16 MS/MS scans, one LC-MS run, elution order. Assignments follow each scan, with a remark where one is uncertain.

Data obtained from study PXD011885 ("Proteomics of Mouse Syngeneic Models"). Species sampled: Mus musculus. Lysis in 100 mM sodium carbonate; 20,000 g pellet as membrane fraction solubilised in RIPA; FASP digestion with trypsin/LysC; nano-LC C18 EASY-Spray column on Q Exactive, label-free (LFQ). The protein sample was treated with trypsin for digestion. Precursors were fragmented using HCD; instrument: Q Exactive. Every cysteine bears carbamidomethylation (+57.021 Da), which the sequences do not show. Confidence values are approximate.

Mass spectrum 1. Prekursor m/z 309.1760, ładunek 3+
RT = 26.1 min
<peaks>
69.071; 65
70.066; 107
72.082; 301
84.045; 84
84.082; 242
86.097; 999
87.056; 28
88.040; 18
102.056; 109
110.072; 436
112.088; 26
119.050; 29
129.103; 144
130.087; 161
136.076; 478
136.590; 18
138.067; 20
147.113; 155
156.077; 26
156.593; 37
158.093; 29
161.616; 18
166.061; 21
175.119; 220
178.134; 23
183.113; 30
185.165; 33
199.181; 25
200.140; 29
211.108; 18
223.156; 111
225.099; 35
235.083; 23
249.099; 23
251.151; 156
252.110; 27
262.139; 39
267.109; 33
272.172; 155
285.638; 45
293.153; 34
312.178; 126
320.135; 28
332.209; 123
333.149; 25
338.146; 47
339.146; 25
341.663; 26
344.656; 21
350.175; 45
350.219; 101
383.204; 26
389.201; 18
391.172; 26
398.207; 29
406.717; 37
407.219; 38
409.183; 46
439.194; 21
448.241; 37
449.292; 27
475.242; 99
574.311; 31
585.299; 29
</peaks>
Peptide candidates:
1) ILNHSVDK (99%)
Chemical formula: C40H68N12O13 | Calculated monoisotopic mass: 924.5029 Da | Cleavages seen: 6 of 7 | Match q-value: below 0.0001 | Observed mass: 924.506 Da
Ion assignments: 72.082 imm V, 84.082 imm K-NH3, 86.097 imm L/I, 87.056 imm N, 88.040 imm D, 110.072 imm H, 129.103 y1-H2O, 130.087 y1-NH3, 147.113 y1, 199.181 a2, 225.099 internal-HS, 252.110 internal-NH, 262.139 y2, 293.153 y5^2, 341.663 y6-NH3^2, 350.175 y6^2, 398.207 y7-NH3^2, 406.717 y7^2, 407.219 y7^2 isotope, 439.194 internal-HSVD, 448.241 y4, 585.299 y5

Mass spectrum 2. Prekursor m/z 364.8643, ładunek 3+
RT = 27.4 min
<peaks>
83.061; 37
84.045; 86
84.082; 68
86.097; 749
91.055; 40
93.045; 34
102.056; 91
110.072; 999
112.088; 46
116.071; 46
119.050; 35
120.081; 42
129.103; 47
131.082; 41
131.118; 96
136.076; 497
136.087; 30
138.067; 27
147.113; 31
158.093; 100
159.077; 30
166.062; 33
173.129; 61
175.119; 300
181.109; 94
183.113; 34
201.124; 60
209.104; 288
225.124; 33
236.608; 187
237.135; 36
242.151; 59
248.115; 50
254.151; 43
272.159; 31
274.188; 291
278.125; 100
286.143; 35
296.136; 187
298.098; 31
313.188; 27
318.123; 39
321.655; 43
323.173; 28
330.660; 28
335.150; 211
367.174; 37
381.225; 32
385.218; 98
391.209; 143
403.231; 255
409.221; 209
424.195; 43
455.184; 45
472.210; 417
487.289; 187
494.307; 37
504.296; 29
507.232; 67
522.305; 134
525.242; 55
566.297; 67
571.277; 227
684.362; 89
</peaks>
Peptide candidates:
1) HASILVHCR (99%)
Chemical formula: C46H77N17O12S | Calculated monoisotopic mass: 1091.5658 Da | Cleavages seen: 7 of 8 | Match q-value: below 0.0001 | Observed mass: 1091.571 Da
Ion assignments: 86.097 imm L/I, 110.072 imm H, 112.088 imm R-NH3, 158.093 y1-NH3, 173.129 internal-SI-CO, 175.119 y1, 181.109 a2, 183.113 internal-SI-H2O, 201.124 internal-SI, 209.104 b2, 236.608 y3^2, 237.135 internal-VH, 254.151 internal-ASI-H2O, 272.159 internal-ASI, 278.125 b3-H2O, 286.143 y4^2, 296.136 b3, 298.098 internal-HC, 318.123 y2-NH3, 335.150 y2, 381.225 a4, 391.209 b4-H2O, 409.221 b4, 455.184 y3-NH3, 472.210 y3, 494.307 a5, 504.296 b5-H2O, 522.305 b5, 571.277 y4, 684.362 y5
Further peaks fit a co-eluting peptide: SAHAGTYEVR (3+), giving 159.077 b2, 274.188 y2, 367.174 b4, 403.231 y3, 424.195 b5, 525.242 b6, 566.297 y4

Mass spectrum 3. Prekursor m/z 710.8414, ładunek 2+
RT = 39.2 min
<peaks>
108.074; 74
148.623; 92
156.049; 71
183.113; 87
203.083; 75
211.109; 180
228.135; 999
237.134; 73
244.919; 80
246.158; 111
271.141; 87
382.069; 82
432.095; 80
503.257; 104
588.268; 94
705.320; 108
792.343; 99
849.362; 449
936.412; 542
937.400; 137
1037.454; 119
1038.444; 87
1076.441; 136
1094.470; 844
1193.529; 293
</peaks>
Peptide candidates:
1) LNVGTSGSSDQEAR (99%)
Chemical formula: C55H93N19O25 | Calculated monoisotopic mass: 1419.6590 Da | Cleavages seen: 9 of 13 | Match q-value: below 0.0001 | Observed mass: 1419.668 Da
Ion assignments: 211.109 b2-NH3, 228.135 b2, 246.158 y2, 271.141 internal-NVG, 503.257 y4, 588.268 y12-H2O^2, 705.320 y6, 792.343 y7, 849.362 y8, 936.412 y9, 1037.454 y10, 1076.441 y11-H2O, 1094.470 y11, 1193.529 y12

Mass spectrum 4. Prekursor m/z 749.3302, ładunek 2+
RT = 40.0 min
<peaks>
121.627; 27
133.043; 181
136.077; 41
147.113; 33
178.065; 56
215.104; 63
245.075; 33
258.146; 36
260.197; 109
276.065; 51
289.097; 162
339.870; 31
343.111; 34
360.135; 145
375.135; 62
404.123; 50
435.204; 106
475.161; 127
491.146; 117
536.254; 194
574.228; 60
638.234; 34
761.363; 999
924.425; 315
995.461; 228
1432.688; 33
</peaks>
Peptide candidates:
1) VDCQAYPQTCQK (99%)
Chemical formula: C61H96N18O22S2 | Calculated monoisotopic mass: 1496.6388 Da | Cleavages seen: 8 of 11 | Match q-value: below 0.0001 | Observed mass: 1496.646 Da
Ion assignments: 133.043 imm C(cam), 136.077 imm Y, 147.113 y1, 215.104 b2, 258.146 y2-NH3, 276.065 internal-DC, 289.097 internal-CQ, 360.135 internal-CQA, 375.135 b3, 404.123 internal-DCQ, 435.204 y3, 475.161 internal-DCQA, 536.254 y4, 574.228 b5, 761.363 y6, 924.425 y7, 995.461 y8

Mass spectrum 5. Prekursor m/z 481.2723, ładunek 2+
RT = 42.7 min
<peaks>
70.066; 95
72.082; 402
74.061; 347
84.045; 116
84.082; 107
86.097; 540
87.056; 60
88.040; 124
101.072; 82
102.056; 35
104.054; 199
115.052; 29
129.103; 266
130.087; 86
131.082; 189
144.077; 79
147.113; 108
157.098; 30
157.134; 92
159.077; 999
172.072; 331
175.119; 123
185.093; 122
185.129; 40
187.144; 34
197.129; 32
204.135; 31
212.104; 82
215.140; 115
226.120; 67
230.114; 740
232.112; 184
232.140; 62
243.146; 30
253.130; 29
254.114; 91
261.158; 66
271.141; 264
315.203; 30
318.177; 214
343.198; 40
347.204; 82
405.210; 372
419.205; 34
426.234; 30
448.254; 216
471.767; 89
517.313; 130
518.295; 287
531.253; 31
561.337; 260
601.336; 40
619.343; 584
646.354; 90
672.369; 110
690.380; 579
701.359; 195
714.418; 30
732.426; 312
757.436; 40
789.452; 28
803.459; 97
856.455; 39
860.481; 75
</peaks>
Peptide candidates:
1) TGALTLSGGGK (99%)
Chemical formula: C40H72N12O15 | Calculated monoisotopic mass: 960.5240 Da | Cleavages seen: 10 of 10 | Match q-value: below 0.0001 | Observed mass: 960.530 Da
Ion assignments: 74.061 a1, 84.082 imm K-NH3, 86.097 imm L/I, 87.056 internal-GG-CO, 115.052 internal-GG, 129.103 y1-H2O, 130.087 y1-NH3, 131.082 a2, 147.113 y1, 157.134 internal-AL-CO, 159.077 b2, 172.072 internal-GGG, 185.129 internal-AL, 187.144 internal-LT-CO, 197.129 internal-LT-H2O, 204.135 y2, 212.104 b3-H2O, 215.140 internal-LT, 230.114 b3, 243.146 y3-H2O, 261.158 y3, 315.203 a4, 318.177 y4, 343.198 b4, 405.210 y5, 426.234 b5-H2O, 518.295 y6, 601.336 y7-H2O, 619.343 y7, 714.418 y8-H2O, 732.426 y8, 803.459 y9, 860.481 y10

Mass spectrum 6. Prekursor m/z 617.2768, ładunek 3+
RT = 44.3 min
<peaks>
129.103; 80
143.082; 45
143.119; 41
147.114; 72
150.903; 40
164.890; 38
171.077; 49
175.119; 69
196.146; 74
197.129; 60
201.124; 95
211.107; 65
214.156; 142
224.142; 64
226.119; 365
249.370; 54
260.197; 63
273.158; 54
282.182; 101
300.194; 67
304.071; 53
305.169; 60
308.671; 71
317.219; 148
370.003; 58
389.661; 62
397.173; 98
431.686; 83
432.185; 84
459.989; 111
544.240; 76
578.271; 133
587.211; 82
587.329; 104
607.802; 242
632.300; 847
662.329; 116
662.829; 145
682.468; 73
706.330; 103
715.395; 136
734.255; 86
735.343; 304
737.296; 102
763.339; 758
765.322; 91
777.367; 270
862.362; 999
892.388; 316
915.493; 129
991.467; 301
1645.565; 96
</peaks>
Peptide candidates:
1) SRGTTEMPQPCEAEEK (90%)
Chemical formula: C73H120N22O30S2 | Calculated monoisotopic mass: 1848.7982 Da | Cleavages seen: 4 of 15 | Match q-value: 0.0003 | Observed mass: 1848.809 Da
Ion assignments: 129.103 y1-H2O, 147.114 y1, 431.686 y7^2, 432.185 y7^2 isotope, 544.240 y9^2, 587.211 internal-PCEAE, 632.300 b6, 735.343 a7, 763.339 b7, 862.362 y7

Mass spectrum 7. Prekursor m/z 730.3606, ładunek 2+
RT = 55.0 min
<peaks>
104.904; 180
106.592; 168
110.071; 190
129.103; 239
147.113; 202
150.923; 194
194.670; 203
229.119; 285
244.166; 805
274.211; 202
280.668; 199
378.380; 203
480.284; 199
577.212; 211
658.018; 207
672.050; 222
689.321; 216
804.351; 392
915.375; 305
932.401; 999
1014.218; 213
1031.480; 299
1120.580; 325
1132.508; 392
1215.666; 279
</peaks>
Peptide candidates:
1) LDVTVQDQEEQR (99%)
Chemical formula: C59H98N18O25 | Calculated monoisotopic mass: 1458.6951 Da | Cleavages seen: 6 of 11 | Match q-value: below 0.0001 | Observed mass: 1458.707 Da
Ion assignments: 229.119 b2, 689.321 y5, 804.351 y6, 915.375 y7-NH3, 932.401 y7, 1031.480 y8, 1132.508 y9

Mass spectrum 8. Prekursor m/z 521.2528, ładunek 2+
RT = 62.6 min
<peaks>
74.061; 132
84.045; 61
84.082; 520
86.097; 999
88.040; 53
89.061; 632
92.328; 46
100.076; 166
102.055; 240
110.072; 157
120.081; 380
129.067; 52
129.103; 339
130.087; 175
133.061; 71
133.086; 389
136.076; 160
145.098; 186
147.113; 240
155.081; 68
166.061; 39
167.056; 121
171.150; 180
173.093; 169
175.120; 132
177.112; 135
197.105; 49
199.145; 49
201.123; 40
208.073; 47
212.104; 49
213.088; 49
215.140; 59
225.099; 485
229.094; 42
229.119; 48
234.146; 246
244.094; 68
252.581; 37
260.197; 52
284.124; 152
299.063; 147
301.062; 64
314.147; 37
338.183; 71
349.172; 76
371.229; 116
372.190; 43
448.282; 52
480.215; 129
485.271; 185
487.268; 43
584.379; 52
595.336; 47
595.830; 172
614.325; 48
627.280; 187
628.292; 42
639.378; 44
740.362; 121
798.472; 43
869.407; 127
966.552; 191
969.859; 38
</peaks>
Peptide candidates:
1) ATELFMDSK (99%)
Chemical formula: C45H72N10O16S | Calculated monoisotopic mass: 1040.4848 Da | Cleavages seen: 7 of 8 | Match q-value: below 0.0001 | Observed mass: 1040.491 Da
Ion assignments: 74.061 imm T, 84.045 imm E-H2O, 84.082 imm K-NH3, 86.097 imm L/I, 88.040 imm D, 102.055 imm E, 120.081 imm F, 129.103 y1-H2O, 130.087 y1-NH3, 145.098 a2, 147.113 y1, 155.081 b2-H2O, 173.093 b2, 234.146 y2, 284.124 b3-H2O, 314.147 y5^2, 349.172 y3, 480.215 y4, 627.280 y5, 740.362 y6, 869.407 y7

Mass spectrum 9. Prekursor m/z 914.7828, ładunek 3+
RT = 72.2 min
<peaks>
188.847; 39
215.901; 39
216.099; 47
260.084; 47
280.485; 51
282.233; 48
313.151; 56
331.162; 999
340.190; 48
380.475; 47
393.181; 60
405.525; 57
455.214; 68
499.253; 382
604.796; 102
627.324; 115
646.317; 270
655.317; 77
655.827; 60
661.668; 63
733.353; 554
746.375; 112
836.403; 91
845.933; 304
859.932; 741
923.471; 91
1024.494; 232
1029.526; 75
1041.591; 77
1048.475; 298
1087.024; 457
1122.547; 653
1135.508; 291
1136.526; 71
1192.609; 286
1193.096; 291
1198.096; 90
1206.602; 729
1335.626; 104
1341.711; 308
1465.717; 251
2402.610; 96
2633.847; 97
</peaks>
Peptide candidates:
1) RPTAPSTPDSSRPDPGVPLEDAPAPAGS (90%)
Chemical formula: C116H184N34O43 | Calculated monoisotopic mass: 2741.3257 Da | Cleavages seen: 8 of 27 | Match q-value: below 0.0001 | Observed mass: 2741.327 Da
Ion assignments: 216.099 y3-H2O, 313.151 y4-H2O, 331.162 y4, 340.190 internal-PLE, 455.214 internal-PLED, 499.253 y6, 627.324 b12^2, 733.353 b14^2, 859.932 b17^2, 923.471 b9, 1024.494 y11, 1029.526 b20^2, 1087.024 b21^2, 1122.547 b22^2, 1198.096 b24-NH3^2, 1206.602 b24^2, 1465.717 b14
Further peaks fit a co-eluting peptide: TNHIGHTGYLNTVTVSPDGSLCASGGK (3+), giving 836.403 y9, 1048.475 y11, 1135.508 y12, 1335.626 y14

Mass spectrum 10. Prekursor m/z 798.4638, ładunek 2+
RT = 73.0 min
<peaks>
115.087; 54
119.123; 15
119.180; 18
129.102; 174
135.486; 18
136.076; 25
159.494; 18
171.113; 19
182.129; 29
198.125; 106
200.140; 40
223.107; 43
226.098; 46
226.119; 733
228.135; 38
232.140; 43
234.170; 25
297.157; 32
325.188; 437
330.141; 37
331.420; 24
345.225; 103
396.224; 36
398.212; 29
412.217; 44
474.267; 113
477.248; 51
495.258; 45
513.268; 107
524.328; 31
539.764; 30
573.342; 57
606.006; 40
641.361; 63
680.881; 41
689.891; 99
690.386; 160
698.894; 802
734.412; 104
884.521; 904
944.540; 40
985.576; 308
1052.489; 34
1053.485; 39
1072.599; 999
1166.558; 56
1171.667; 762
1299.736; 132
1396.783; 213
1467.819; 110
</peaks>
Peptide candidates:
1) KAPGVAAAVAEDAGLKK (90%)
Chemical formula: C70H122N20O22 | Calculated monoisotopic mass: 1594.9043 Da | Cleavages seen: 4 of 16 | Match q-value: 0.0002 | Observed mass: 1594.913 Da
Ion assignments: 129.102 y1-H2O, 171.113 internal-VA, 182.129 b2-H2O, 200.140 b2, 226.119 internal-APG, 228.135 internal-GVA, 325.188 b8-NH3^2, 396.224 internal-PGVAA, 474.267 b11-H2O^2, 641.361 y14-H2O^2, 689.891 y15-H2O^2, 690.386 y15-NH3^2, 698.894 y15^2, 734.412 y16^2, 1072.599 y11, 1299.736 y14, 1396.783 y15, 1467.819 y16

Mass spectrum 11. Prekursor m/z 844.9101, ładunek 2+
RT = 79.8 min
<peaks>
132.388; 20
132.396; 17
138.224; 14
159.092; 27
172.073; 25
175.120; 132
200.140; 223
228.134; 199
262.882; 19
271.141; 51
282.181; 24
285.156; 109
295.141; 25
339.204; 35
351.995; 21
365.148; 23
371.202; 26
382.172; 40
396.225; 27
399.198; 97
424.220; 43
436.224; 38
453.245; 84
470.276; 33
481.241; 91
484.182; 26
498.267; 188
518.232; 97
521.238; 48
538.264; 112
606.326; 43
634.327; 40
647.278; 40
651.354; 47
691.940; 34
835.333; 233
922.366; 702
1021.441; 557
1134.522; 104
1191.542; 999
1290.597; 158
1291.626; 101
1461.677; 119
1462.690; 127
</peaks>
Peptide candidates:
1) NLGNVGLVSGMENNDR (99%)
Chemical formula: C67H113N23O26S | Calculated monoisotopic mass: 1687.7948 Da | Cleavages seen: 11 of 15 | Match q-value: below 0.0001 | Observed mass: 1687.806 Da
Ion assignments: 172.073 internal-GN, 175.120 y1, 200.140 a2, 228.134 b2, 271.141 internal-GNV, 285.156 b3, 371.202 a4, 382.172 b4-NH3, 399.198 b4, 470.276 a5, 481.241 b5-NH3, 498.267 b5, 518.232 y4, 538.264 b6-NH3, 647.278 y5, 651.354 b7-NH3, 835.333 y7, 922.366 y8, 1021.441 y9, 1134.522 y10, 1191.542 y11, 1290.597 y12, 1461.677 y14, 1462.690 y14 isotope

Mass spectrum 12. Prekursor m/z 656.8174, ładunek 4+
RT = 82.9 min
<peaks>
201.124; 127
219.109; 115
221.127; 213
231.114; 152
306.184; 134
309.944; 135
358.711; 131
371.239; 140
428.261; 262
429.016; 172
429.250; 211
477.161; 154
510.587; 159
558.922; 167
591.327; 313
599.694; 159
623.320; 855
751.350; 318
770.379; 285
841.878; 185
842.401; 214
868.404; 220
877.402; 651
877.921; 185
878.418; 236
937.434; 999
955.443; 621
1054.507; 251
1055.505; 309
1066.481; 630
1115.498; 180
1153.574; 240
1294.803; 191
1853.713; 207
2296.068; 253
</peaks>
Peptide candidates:
1) AVHTVDFTADNYHVVSGADDYTVK (90%)
Chemical formula: C116H170N30O40 | Calculated monoisotopic mass: 2623.2191 Da | Cleavages seen: 8 of 23 | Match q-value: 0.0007 | Observed mass: 2623.240 Da
Ion assignments: 201.124 internal-TV, 623.320 b6, 770.379 b7, 841.878 y15^2, 868.404 y8, 877.402 y16^2, 937.434 y9-H2O, 955.443 y9, 1054.507 y10, 1055.505 y10 isotope, 1153.574 y11
Further peaks fit a co-eluting peptide: FTEWCYGPVR (2+), giving 371.239 y3, 428.261 y4, 591.327 y5, 751.350 y6, 1066.481 y8

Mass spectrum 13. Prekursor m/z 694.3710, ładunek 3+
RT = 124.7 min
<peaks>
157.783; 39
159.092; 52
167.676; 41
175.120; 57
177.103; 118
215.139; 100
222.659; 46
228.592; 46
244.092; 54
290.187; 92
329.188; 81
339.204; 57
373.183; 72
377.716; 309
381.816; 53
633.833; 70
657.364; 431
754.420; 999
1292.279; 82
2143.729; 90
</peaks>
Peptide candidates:
1) LEPLQMTWGSLAPPLGNTR (60%)
2) another sequence or form (40%)
Observed mass: 2080.091 Da
Ion assignments: 159.092 imm W, 175.120 y1, 215.139 a2, 329.188 y6^2, 339.204 internal-PLQ, 373.183 y3-NH3, 377.716 y7^2, 657.364 y6, 754.420 y7

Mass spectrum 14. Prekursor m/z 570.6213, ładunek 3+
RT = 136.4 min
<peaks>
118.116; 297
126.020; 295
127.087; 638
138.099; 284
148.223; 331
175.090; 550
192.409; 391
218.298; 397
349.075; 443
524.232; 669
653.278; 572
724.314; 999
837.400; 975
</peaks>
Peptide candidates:
1) AMGTLLNTAIAEMMSR (90%)
Chemical formula: C70H124N20O23S3 | Calculated monoisotopic mass: 1708.8310 Da | Cleavages seen: 4 of 15 | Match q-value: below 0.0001 | Observed mass: 1708.842 Da
Ion assignments: 175.090 a2, 524.232 y4, 653.278 y5, 724.314 y6, 837.400 y7

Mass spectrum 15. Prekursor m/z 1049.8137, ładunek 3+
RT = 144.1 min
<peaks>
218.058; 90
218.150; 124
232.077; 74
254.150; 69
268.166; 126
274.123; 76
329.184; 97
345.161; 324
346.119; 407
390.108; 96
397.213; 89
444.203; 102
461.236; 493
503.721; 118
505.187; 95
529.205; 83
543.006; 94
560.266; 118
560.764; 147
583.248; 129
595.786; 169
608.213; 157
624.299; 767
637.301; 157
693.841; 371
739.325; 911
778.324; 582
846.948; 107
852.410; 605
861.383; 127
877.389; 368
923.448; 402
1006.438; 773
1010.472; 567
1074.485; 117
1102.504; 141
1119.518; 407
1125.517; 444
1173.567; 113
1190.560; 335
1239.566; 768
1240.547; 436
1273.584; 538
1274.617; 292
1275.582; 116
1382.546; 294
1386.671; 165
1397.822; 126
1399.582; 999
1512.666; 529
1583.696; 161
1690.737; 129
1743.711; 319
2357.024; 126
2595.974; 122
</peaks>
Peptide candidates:
1) CGQFDGLVELATICALCNDSALDYNEAK (99%)
Chemical formula: C132H207N35O48S3 | Calculated monoisotopic mass: 3146.3995 Da | Cleavages seen: 21 of 27 | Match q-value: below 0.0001 | Observed mass: 3146.419 Da
Ion assignments: 218.058 b2, 218.150 y2, 232.077 internal-CA, 274.123 internal-IC, 329.184 y3-H2O, 345.161 internal-ICA, 346.119 b3, 390.108 internal-CND, 444.203 y4-NH3, 461.236 y4, 505.187 internal-CALC, 608.213 b5, 624.299 y5, 739.325 y6, 778.324 b7, 852.410 y7, 877.389 b8, 923.448 y8, 1006.438 b9, 1010.472 y9, 1102.504 b10-NH3, 1119.518 b10, 1125.517 y10, 1190.560 b11, 1239.566 y11, 1273.584 b12-H2O, 1382.546 y12-NH3, 1386.671 b13-H2O, 1399.582 y12, 1512.666 y13, 1583.696 y14, 1743.711 y15

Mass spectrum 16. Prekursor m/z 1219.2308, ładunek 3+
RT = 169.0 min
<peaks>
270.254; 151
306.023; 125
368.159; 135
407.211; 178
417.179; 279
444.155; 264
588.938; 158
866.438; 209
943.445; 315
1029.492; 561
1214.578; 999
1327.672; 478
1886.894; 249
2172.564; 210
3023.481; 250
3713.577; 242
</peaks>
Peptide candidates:
1) QDVFDFPACDVFTVEPGFDAALGQYLCSVTMR (60%)
2) another sequence or form (40%)
Observed mass: 3654.671 Da
Ion assignments: 407.211 y3, 417.179 internal-PGFD, 866.438 y7, 943.445 y17^2, 1029.492 y8, 1214.578 y10, 1327.672 y11